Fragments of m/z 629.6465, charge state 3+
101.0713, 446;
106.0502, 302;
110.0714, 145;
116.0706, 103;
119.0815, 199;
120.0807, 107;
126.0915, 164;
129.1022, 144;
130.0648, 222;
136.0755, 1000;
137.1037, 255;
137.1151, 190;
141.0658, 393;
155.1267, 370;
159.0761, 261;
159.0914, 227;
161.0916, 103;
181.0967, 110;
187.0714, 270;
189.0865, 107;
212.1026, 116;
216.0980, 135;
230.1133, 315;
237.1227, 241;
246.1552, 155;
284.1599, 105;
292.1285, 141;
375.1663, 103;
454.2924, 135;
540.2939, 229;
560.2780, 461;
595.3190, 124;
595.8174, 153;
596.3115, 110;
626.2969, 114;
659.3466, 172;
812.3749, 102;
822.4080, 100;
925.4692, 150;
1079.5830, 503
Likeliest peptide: ADTQTYQPYNK[+8.0142]DWIK[+8.0142] (about even)
Measured neutral mass: 1885.918 Da
Fragment assignments:
101.0713, 446 (immonium Q);
106.0502, 302 (unassigned);
110.0714, 145 (unassigned);
116.0706, 103 (unassigned);
119.0815, 199 (unassigned);
120.0807, 107 (unassigned);
126.0915, 164 (unassigned);
129.1022, 144 (unassigned);
130.0648, 222 (unassigned);
136.0755, 1000 (immonium Y);
137.1037, 255 (unassigned);
137.1151, 190 (y1-H2O);
141.0658, 393 (unassigned);
155.1267, 370 (y1);
159.0761, 261 (a2);
159.0914, 227 (immonium W);
161.0916, 103 (unassigned);
181.0967, 110 (unassigned);
187.0714, 270 (b2);
189.0865, 107 (unassigned);
212.1026, 116 (unassigned);
216.0980, 135 (unassigned);
230.1133, 315 (unassigned);
237.1227, 241 (unassigned);
246.1552, 155 (unassigned);
284.1599, 105 (unassigned);
292.1285, 141 (unassigned);
375.1663, 103 (internal PYN);
454.2924, 135 (y3);
540.2939, 229 (y8^2);
560.2780, 461 (unassigned);
595.3190, 124 (y9-H2O^2);
595.8174, 153 (y9-NH3^2);
596.3115, 110 (unassigned);
626.2969, 114 (internal PYNK[+8.0142]D);
659.3466, 172 (unassigned);
812.3749, 102 (internal PYNK[+8.0142]DW);
822.4080, 100 (unassigned);
925.4692, 150 (unassigned);
1079.5830, 503 (y8)

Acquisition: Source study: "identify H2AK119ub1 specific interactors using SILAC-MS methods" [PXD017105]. The sample comes from Homo sapiens. Sample details: strain: HEK293T; material: nuclear extract pull-down; extract: mononucleosome pull-down, in-gel digest; bait: H2AK119ub1 mononucleosome and unmodified H2A mononucleosome mixed. The protease here was trypsin. Setup: Q Exactive, HCD.